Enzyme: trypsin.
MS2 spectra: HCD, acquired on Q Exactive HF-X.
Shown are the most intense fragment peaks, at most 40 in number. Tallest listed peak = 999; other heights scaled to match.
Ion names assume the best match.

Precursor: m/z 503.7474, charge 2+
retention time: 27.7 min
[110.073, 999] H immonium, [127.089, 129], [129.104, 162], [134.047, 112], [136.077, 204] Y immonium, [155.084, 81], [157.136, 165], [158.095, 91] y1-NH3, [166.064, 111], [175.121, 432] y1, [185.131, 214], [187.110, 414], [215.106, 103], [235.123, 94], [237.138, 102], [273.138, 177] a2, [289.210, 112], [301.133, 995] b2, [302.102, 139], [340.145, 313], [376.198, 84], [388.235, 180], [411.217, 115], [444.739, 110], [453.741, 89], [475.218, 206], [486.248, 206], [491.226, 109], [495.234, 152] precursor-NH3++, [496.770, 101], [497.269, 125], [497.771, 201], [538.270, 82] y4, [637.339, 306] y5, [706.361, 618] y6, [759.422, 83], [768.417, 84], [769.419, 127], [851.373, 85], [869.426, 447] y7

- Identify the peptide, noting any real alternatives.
  HYS[Dehydrated]VYAER [fairly high, 90%]

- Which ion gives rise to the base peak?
  Ion: H immonium. m/z: 110.073. Corresponds to the immonium ion of histidine.

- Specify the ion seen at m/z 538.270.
  Assignment for m/z 538.270: y4, i.e. the last 4 residues (YAER), charge 1+.